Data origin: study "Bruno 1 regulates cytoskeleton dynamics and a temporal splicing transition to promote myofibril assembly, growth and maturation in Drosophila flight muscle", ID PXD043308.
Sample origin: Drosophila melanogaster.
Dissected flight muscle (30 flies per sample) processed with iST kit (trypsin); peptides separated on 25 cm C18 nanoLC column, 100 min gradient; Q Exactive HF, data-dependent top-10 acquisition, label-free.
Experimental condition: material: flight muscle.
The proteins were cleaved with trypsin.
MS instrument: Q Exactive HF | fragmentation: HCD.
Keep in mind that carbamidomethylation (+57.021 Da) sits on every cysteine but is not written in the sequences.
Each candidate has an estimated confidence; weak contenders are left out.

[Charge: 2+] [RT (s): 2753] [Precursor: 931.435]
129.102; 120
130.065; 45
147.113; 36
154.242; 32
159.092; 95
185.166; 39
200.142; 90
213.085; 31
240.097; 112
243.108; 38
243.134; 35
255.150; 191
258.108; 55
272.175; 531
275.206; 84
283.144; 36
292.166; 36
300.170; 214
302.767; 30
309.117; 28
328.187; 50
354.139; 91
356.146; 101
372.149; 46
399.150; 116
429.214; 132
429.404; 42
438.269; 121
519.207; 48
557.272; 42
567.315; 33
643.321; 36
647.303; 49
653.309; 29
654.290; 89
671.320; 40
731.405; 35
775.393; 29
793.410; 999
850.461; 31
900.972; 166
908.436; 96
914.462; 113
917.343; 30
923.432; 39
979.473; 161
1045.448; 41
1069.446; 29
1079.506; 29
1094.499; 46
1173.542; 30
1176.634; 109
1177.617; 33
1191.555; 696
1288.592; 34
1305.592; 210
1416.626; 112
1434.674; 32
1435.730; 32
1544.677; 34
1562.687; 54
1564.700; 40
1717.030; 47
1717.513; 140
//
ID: WLEQNPDADPEEYKK (very high, 99%)
Modifications: none | Intensity explained: 76% | Backbone bonds with an ion: 12 of 14 | Protein match: Endoplasmic reticulum chaperone BiP (Hsc70-3, P29844) | Precursor neutral mass: 1860.855 Da
Annotation:
mz,ion
793.41,y6
1191.56,y10
272.18,a2
300.17,b2
1305.59,y11
979.47,y8
429.21,b3
438.27,y3
129.10,y1-H2O
399.15,int PDAD
1416.63,y12-NH3
240.10,int EQ-H2O
356.15,int PEE
908.44,y7
159.09,imm W
354.14,int EQN-H2O
654.29,b5-NH3
275.21,y2
258.11,int EQ
1562.69,y13
647.30,int PEEYK
519.21,int PEEY
372.15,int EQN
1094.50,y9
557.27,b4
671.32,b5
243.11,int QN
147.11,y1
643.32,a5
292.17,int YK
243.13,int LE
1544.68,y13-H2O
567.32,y4
213.09,int PD
1173.54,y10-H2O
653.31,y11^2+
775.39,y6-H2O
1069.45,b9